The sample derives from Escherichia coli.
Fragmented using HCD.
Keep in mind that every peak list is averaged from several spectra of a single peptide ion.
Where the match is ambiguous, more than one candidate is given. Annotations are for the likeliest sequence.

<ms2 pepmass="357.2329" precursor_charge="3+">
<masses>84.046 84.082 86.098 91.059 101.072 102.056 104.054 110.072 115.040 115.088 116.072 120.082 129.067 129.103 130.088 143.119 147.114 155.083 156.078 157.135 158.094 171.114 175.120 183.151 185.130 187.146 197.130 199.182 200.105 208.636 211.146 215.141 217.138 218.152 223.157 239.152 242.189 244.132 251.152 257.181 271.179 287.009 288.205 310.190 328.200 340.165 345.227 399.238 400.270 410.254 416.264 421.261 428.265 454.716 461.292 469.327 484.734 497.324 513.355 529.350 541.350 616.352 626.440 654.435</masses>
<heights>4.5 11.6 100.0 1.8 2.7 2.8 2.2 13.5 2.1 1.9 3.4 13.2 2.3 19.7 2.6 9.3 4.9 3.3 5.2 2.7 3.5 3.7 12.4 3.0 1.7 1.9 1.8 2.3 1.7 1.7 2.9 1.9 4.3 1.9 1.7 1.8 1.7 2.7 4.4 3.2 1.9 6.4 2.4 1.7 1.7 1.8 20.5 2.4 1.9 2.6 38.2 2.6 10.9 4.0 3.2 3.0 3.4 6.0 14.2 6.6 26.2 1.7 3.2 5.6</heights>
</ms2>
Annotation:
y_1 +R 175.120
y_2 +I 288.205
y_3 +G 345.227
y_4 +A 416.264
y_4 2+ 208.636
y_5 +L 529.350
b_4 428.265
b_5 +L 541.350
b_5 2+ 271.179
b_6 +L 654.435
y_1-NH3 158.094
y_3-NH3 328.200
y_4-NH3 399.238
b_2-NH3 239.152
b_2-NH3 2+ 120.082
b_3-NH3 310.190
b_4-H2O 410.254
a_4 400.270
a_5 513.355
a_6 626.440
internal AG-CO 101.072
internal AG 129.067
internal GI-CO 143.119
internal LA-CO 157.135
internal GI 171.114
internal LA 185.130
internal TL-CO 187.146
internal TL-H2O 197.130
internal TL 215.141
imm(L/I) 86.098
Top hit: VRATLLAGIR (confidence 0.99)
Chemical formula: C47H88N16O12; Bonds covered: 6 of 9; Source protein: High frequency lysogenization protein HflD (hflD, P25746); Residues: 167-176